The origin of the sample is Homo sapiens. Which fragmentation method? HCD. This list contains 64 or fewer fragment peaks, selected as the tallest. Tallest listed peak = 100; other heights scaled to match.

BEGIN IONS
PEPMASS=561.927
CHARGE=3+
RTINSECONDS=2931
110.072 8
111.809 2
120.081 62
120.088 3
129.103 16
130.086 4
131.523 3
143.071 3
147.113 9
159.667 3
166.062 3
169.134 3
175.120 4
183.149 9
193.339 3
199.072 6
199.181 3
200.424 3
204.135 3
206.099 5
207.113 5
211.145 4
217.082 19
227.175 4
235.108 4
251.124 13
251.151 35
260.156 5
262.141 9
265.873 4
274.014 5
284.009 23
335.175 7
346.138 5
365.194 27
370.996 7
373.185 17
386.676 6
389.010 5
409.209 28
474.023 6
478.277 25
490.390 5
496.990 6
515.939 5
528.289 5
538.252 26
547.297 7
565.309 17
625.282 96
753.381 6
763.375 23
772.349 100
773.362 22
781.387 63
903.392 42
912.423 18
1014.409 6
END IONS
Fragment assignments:
y(1) +K 147.11
y(2) +D 262.14
y(3) +F 409.21
y(4) +E 538.25
y(5) +S 625.28
y(6) +F 772.35
y(6)²⁺ 386.68
y(7) +M 903.39
b(2) +IH 251.15
b(3) +N 365.19
b(4) +L 478.28
b(5) +S 565.31
b(7) +SE 781.39
b(8) +M 912.42
y(1)-H2O 129.10
y(1)-NH3 130.09
b(5)-H2O 547.30
b(7)-H2O 763.38
internal SE-H2O 199.07
internal FS-CO 207.11
internal SE 217.08
internal FS 235.11
imm. H 110.07
imm. F 120.08
Possible identities:
1. IHNLSSEMFSEFDK, probability 99%
Chemical formula: C74H110N18O25S
Share of listed intensity explained: 76%
Backbone bonds with an ion: 11 of 13
From protein: Prolactin (PRL, P01236)
Position in protein: 57-70
Protein's organism: Homo sapiens